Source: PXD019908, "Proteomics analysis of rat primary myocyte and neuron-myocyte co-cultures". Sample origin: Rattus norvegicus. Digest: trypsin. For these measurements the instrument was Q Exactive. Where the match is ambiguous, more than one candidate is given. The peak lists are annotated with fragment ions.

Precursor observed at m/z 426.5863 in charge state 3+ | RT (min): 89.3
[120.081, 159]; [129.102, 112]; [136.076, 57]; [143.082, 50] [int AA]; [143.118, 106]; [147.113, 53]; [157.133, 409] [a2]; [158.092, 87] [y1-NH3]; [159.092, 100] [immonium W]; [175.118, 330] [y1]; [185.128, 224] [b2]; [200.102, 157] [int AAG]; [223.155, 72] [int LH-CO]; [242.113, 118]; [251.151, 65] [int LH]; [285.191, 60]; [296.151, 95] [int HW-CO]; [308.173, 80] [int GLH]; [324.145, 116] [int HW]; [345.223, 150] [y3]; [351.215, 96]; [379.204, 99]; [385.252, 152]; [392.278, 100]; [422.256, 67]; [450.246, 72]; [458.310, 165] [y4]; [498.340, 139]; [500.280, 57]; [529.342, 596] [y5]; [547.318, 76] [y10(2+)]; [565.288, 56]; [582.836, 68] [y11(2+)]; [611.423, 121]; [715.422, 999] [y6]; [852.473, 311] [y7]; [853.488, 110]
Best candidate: LAAGLHWALGLR
Estimated confidence: 99%
Chemical formula: C60H96N18O13
Calculated mass: 1276.7404 Da
Precursor error: -2.6 ppm
Matched intensity: 71%
Cleavages seen: 8 of 11
Protein's organism: Rattus norvegicus
Measured neutral mass: 1276.737 Da